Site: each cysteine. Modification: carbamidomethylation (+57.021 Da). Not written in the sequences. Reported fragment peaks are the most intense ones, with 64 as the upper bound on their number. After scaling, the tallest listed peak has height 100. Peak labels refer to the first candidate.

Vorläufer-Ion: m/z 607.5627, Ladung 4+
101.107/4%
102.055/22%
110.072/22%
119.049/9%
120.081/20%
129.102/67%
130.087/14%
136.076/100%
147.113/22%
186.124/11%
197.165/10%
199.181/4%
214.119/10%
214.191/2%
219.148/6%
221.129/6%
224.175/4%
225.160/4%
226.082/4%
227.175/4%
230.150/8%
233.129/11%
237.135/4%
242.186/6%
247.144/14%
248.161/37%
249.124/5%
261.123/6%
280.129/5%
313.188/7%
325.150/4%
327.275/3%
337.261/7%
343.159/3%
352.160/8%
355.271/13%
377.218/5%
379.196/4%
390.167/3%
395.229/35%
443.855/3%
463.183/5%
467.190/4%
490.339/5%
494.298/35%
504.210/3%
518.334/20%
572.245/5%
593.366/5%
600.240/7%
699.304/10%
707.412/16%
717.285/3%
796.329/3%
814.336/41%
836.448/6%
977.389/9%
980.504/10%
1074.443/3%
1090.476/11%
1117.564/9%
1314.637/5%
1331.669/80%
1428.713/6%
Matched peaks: 147.113 = y1 | 248.161 = y2 | 395.229 = y3 | 494.298 = y4 | 593.366 = y5 | 707.412 = y6 | 836.448 = y7 | 242.186 = b2 | 355.271 = b3 | 518.334 = b4 | 980.504 = b8 | 1117.564 = b9 | 1331.669 = b11 | 1428.713 = b12 | 129.102 = y1-H2O | 130.087 = y1-NH3 | 230.150 = y2-H2O | 377.218 = y3-H2O | 224.175 = b2-H2O | 225.160 = b2-NH3 | 337.261 = b3-H2O | 1314.637 = b11-NH3 | 101.107 = a1 | 214.191 = a2 | 327.275 = a3 | 490.339 = a4 | 186.124 = internal NV-CO | 199.181 = internal LI-CO | 214.119 = internal NV | 219.148 = internal VF-CO | 221.129 = internal FT-CO | 227.175 = internal LI | 233.129 = internal YP-CO | 237.135 = internal HV | 247.144 = internal VF | 249.124 = internal FT | 261.123 = internal YP | 313.188 = internal NVV | 325.150 = internal ENV-H2O | 343.159 = internal ENV | 352.160 = internal DHV | 390.167 = internal PYE | 463.183 = internal PSYD | 467.190 = internal DHVD | 504.210 = internal PYEN | 600.240 = internal PSYDH | 102.055 = imm(E) | 110.072 = imm(H) | 120.081 = imm(F) | 136.076 = imm(Y)
Best match: KLIYPSYDHVDPYENVVFTK
Posterior probability: 0.99
Modified residues: none; Chemical formula: C115H167N25O33; Monoisotopic mass: 2426.2158 Da; Cleavages seen: 14 of 19; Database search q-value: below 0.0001; Measured neutral mass: 2426.222 Da; Order not fixed by the main ion series: K1-L2, P5-D8, V10-D11

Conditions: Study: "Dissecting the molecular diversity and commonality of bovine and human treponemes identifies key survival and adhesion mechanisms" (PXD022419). Sample details: material: cell pellet. Digested with trypsin. Measured on Q Exactive.